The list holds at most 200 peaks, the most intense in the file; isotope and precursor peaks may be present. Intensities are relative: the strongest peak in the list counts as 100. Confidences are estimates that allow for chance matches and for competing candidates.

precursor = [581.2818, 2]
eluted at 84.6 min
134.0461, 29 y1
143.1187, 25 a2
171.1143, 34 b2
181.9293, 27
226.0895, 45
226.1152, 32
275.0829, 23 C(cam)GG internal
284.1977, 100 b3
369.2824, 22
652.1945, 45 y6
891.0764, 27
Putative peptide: GLLLLC(cam)GGEDD (good)
Calculated monoisotopic mass: 1160.5383 Da | Explained intensity: 63% | Cleavages seen: 4 of 10 | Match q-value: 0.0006 | Observed mass: 1160.549 Da

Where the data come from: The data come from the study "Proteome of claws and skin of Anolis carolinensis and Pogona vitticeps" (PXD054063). Organisms in this study: Anolis carolinensis and Pogona vitticeps. Experimental condition: material: back skin. Proteins were proteolysed with trypsin. MS/MS on Orbitrap Exploris 480, fragmentation by HCD.